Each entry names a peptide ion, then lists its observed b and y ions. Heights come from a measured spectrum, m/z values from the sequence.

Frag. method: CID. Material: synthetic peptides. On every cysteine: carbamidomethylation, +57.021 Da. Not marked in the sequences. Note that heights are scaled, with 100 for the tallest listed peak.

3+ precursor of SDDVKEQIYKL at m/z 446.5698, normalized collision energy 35
203.0663 9 b2
318.0932 3 b3
401.6825 2 b7++
417.1616 2 b4
423.2602 6 y3
461.2738 11 y7++
510.8080 8 y8++
536.3442 3 y4
568.3215 100 y9++
603.8037 2 b10++
625.8350 5 y10++

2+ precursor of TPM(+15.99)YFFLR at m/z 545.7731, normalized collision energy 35
175.1190 7 y1
199.1077 7 b2
288.2030 7 y2
346.1431 4 b3
373.2052 3 y5++
435.2714 23 y3
446.7229 39 y6++
495.2493 100 y7++
509.2065 23 b4
582.3398 45 y4
656.2748 10 b5
745.4032 49 y5
803.3433 5 b6
892.4386 31 y6
916.4274 4 b7
989.4913 2 y7

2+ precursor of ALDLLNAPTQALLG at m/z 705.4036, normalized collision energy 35
300.1554 5 b3
413.2395 18 b4
526.3235 36 b5
602.3508 5 y6
640.3665 77 b6
711.4036 18 b7
770.4407 82 y8
884.4836 45 y9
997.5677 14 y10
1037.5626 9 b10
1108.5997 36 b11
1221.6837 100 b12

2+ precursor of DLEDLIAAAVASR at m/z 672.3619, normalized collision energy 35
229.1183 4 b2
262.1510 36 y2
333.1881 41 y3
358.1609 5 b3
432.2565 78 y4
473.1878 9 b4
493.7851 2 y10++
503.2936 67 y5
558.3064 15 y11++
574.3307 58 y6
586.2719 53 b5
614.8484 16 y12++
645.3679 100 y7
699.3560 58 b6
758.4519 56 y8
770.3931 52 b7
841.4302 54 b8
871.5359 9 y9
912.4673 77 b9
986.5629 13 y10
1011.5357 60 b10
1082.5729 60 b11
1115.6055 7 y11
1169.6049 17 b12

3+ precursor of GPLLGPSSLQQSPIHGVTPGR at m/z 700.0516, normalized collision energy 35
268.1656 5 b3
329.1932 2 y3
362.1985 2 y7++
381.2496 5 b4
430.2408 2 y4
438.2711 7 b5
467.2669 2 y9++
510.7829 3 y10++
574.8122 1 y11++
586.3307 3 y6
638.8415 2 y12++
723.3896 2 y7
738.8995 5 y14++
782.4155 2 y15++
822.4720 3 b9
830.9419 66 y16++
859.4526 100 y17++
915.9947 20 y18++
933.5265 2 y9
972.5367 5 y19++

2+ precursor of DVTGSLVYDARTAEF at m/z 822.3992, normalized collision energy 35
295.1288 5 y2
316.1503 2 b3
366.1660 2 y3
373.1718 1 b4
460.2038 5 b5
467.2137 9 y4
486.7247 6 y8++
573.2878 10 b6
589.2960 3 b11++
592.8010 2 y10++
623.3148 19 y5
636.3170 6 y11++
639.8199 8 b12++
664.8277 2 y12++
672.3563 36 b7
675.3384 26 b13++
694.3519 13 y6
715.3515 21 y13++
739.8597 100 b14++
764.8857 5 y14++
809.3788 12 y7
835.4196 7 b8
950.4465 7 b9
972.4421 57 y8
1021.4836 12 b10
1071.5105 29 y9
1177.5848 36 b11
1184.5946 6 y10
1271.6266 2 y11
1278.6324 7 b12
1328.6481 4 y12
1349.6696 32 b13
1478.7122 3 b14

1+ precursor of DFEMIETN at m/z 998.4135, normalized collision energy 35
363.1510 1 y3
392.1452 9 b3
476.2351 5 y4
523.1857 25 b4
607.2756 5 y5
636.2698 59 b5
736.3182 5 y6
765.3124 74 b6
866.3600 100 b7
883.3866 3 y7

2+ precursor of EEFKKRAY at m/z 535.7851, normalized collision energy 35
182.0812 3 y1
253.1183 2 y2
259.0925 8 b2
333.2083 4 y5++
406.7425 100 y6++
409.2194 25 y3
409.7296 10 b6++
445.2481 36 b7++
471.2638 21 y7++
662.3508 2 b5
665.4093 15 y5
812.4777 16 y6
818.4519 1 b6
889.4890 2 b7

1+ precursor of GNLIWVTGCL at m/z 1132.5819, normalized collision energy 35
349.1540 1 y3
398.2398 2 b4
450.2017 11 y4
549.2701 24 y5
584.3191 14 b5
683.3875 57 b6
735.3494 100 y6
784.4352 32 b7
841.4567 22 b8
848.4335 11 y7
961.5176 5 y8
1001.4873 84 b9

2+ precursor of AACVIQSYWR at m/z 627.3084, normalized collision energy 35
303.1122 24 b3
361.1983 36 y2
402.1806 33 b4
515.2646 45 b5
524.2616 30 y3
556.2713 100 y8++
591.7899 4 y9++
611.2936 69 y4
643.3232 23 b6
730.3552 20 b7
739.3522 82 y5
852.4363 85 y6
893.4186 19 b8
951.5047 36 y7
1079.4979 12 b9
1111.5353 4 y8

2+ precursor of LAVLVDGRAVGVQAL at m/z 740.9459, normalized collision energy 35
284.1969 2 b3
331.1976 25 y3
397.2809 4 b4
430.2660 3 y4
487.2875 16 y5
496.3493 5 b5
526.3166 4 b11++
575.8508 14 b12++
586.3559 7 y6
599.3511 2 y12++
611.3763 4 b6
639.8801 29 b13++
648.8853 2 y13++
657.3930 4 y7
668.3978 2 b7
675.3986 61 b14++
824.4988 5 b8
870.5156 6 y9
895.5359 11 b9
985.5425 13 y10
994.6044 79 b10
1051.6259 10 b11
1084.6110 6 y11
1150.6942 100 b12
1197.6949 2 y12
1278.7528 2 b13

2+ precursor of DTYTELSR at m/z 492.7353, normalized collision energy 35
175.1190 5 y1
217.0819 29 b2
262.1510 25 y2
375.2350 37 y3
380.1452 10 b3
384.6980 37 y6++
435.2218 10 y7++
481.1929 18 b4
504.2776 34 y4
605.3253 89 y5
610.2355 18 b5
723.3196 17 b6
768.3887 100 y6
810.3516 8 b7

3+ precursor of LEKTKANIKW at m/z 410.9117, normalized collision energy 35
186.1181 2 b3++
205.0972 7 y1
243.1339 15 b2
300.6894 3 b5++
316.1818 4 y5++
333.1921 10 y2
336.2080 5 b6++
371.2289 7 b3
380.2292 10 y6++
393.2294 37 b7++
430.7531 10 y7++
446.2762 3 y3
449.7715 2 b8++
472.2766 4 b4
494.8005 100 y8++
513.8190 15 b9++
559.3218 38 y9++
560.3191 31 y4
600.3715 3 b5
631.3562 5 y5
671.4086 1 b6
759.4512 2 y6
785.4516 4 b7
860.4988 4 y7
898.5356 2 b8